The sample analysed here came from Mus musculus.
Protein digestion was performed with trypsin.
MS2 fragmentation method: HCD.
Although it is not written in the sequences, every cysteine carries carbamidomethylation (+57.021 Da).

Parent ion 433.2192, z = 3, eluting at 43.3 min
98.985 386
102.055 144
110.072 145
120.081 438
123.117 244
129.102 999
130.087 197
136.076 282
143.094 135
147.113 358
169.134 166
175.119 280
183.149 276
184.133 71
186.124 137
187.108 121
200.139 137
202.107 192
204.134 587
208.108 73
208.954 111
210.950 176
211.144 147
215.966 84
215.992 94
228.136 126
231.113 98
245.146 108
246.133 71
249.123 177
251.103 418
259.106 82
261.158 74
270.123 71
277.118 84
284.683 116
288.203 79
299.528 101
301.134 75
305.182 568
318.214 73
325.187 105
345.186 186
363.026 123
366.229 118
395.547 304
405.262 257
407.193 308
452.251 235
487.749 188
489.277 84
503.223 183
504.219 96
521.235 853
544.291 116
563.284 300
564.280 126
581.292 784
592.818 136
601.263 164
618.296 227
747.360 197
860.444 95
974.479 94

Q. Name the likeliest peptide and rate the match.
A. DYKNPVEFTGK (confidence 0.99)

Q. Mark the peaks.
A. 102.055 is Imm-E, 120.081 is Imm-F, 129.102 is y(1)-H2O, 130.087 is y(1)-NH3, 136.076 is Imm-Y, 147.113 is y(1), 186.124 is y(2)-H2O, 187.108 is y(2)-NH3, 204.134 is y(2), 231.113 is FT-H2O internal, 249.123 is FT internal, 251.103 is a(2), 259.106 is EF-H2O internal, 277.118 is EF internal, 301.134 is b(5)-NH3 2+, 305.182 is y(3), 407.193 is b(3), 452.251 is y(4), 503.223 is b(4)-H2O, 521.235 is b(4), 563.284 is y(5)-H2O, 581.292 is y(5), 601.263 is b(5)-NH3

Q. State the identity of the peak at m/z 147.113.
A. m/z 147.113, ion y(1), the last residue (K), charge 1+.

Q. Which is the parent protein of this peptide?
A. Flavin-containing monooxygenase 5 (Fmo5, P97872), residues 176 to 186.

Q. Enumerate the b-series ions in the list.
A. b3 and b4.